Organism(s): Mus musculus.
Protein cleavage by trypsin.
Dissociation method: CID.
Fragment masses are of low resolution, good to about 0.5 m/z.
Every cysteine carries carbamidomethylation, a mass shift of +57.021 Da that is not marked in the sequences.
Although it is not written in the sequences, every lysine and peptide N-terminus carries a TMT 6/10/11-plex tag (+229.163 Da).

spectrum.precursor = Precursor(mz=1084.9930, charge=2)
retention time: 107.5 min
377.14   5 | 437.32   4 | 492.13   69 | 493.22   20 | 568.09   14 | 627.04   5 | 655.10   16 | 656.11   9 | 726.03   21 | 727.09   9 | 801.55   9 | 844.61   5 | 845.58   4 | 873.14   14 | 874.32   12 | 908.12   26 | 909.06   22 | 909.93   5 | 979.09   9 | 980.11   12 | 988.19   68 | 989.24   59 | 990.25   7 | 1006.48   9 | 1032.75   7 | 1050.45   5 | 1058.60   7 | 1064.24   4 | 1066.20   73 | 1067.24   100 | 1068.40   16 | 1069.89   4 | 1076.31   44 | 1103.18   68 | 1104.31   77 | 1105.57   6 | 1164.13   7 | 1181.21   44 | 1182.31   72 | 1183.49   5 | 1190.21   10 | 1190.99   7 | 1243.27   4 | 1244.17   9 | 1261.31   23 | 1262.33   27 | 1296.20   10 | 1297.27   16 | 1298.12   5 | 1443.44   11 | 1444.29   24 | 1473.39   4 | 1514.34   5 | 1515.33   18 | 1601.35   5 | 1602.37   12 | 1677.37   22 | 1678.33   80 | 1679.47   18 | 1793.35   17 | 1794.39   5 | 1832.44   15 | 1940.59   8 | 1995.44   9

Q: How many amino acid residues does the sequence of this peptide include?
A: 16 amino acid residues.

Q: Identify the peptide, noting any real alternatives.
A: FDYAFDDSAPNEMVYR
ID confidence: 99%

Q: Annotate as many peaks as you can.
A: 1066.20 -> y_9, 492.13 -> b_2, 1103.18 -> b_7, 988.19 -> b_6, 1181.21 -> y_10, 908.12 -> y_7, 1261.31 -> b_9, 1677.37 -> y_14, 726.03 -> b_4, 493.22 -> b_2 isotope, 655.10 -> b_3, 568.09 -> y_4, 873.14 -> b_5, 1443.44 -> y_12, 1296.20 -> y_11, 1190.21 -> b_8, 727.09 -> b_4 isotope, 979.09 -> y_8, 656.11 -> b_3 isotope, 1164.13 -> y_10-NH3, 1514.34 -> y_13, 1601.35 -> b_12, 627.04 -> a_3, 377.14 -> b_1, 1243.27 -> b_9-H2O

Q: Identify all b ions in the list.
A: b1, b2, b3, b4, b5, b6, b7, b8, b9 and b12.

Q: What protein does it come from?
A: Kinesin-like protein KIF2A (Kif2a, P28740), residues 275 to 290.

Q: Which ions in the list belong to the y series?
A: y4, y7, y8, y9, y10, y11, y12, y13 and y14.